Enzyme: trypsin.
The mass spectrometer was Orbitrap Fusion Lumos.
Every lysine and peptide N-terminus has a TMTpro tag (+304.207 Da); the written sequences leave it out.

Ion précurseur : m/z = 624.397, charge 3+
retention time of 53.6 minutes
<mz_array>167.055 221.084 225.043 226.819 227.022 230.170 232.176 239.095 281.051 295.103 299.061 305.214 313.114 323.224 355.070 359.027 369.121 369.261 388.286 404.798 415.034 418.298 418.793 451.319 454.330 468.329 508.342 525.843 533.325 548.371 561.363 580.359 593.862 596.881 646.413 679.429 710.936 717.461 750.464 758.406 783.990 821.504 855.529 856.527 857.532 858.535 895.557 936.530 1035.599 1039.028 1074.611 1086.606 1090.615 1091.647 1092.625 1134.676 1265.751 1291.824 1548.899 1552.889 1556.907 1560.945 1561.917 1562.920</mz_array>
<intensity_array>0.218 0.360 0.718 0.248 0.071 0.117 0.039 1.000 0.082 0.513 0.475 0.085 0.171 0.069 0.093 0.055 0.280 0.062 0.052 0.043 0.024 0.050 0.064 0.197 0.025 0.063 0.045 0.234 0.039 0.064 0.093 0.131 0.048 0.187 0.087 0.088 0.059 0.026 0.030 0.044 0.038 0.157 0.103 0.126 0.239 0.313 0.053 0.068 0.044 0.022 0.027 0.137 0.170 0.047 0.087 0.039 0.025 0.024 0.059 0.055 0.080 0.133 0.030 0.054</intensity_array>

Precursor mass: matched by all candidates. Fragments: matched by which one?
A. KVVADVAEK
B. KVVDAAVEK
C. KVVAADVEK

B
Matched ions (b and y): 13 for A, 17 for B and 13 for C.

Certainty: high, 99%
Identified fragments: y1 = 451.32 | y2 = 580.36 | y3 = 679.43 | y4 = 750.46 | y5 = 821.50 | y6 = 936.53 | y7 = 1035.60 | y8 = 1134.68 | b1 2+ = 369.26 | b2 2+ = 418.79 | b3 2+ = 468.33 | b4 2+ = 525.84 | b5 2+ = 561.36 | b6 2+ = 596.88 | b7 = 1291.82 | b7 2+ = 646.41 | b8 2+ = 710.94 | tag ion = 305.21